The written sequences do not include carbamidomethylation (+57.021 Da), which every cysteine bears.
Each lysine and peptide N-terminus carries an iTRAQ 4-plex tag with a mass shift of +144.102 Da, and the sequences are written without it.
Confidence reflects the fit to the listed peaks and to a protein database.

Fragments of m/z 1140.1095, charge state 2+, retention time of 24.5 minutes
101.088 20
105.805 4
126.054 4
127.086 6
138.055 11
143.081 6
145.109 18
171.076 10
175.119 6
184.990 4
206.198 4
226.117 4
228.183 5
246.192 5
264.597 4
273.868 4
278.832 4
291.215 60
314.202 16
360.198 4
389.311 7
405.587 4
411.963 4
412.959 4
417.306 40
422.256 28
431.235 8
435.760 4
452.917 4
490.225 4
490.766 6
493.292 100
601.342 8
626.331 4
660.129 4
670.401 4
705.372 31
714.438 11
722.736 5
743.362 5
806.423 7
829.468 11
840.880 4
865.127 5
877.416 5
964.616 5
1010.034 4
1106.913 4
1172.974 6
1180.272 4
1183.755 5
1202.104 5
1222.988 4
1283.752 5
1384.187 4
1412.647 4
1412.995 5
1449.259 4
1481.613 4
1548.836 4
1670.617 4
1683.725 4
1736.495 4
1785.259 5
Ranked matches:
#1 KPAEDEWGKTPDAMK | near certain, 99%
Formula: C90[13C]12H163N23[15N]4O29S | Backbone bonds with an ion: 8 of 14 | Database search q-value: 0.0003 | Protein's organism: Homo sapiens | Measured neutral mass: 2278.204 Da
Marked peaks: 145.109 [whole tag], 291.215 [y(1)], 389.311 [a(1)], 417.306 [b(1)], 422.256 [y(2)], 493.292 [y(3)], 705.372 [y(5)], 714.438 [b(4)], 806.423 [y(6)], 829.468 [b(5)]

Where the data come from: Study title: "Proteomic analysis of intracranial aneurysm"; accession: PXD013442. Sample from Homo sapiens. Conditions of this sample: material: brain vessel tissue; groups in itraq mix: control and three intracranial aneurysm subgroups (pooled). Digestion enzyme: trypsin. Run on LTQ Orbitrap, fragmented with HCD.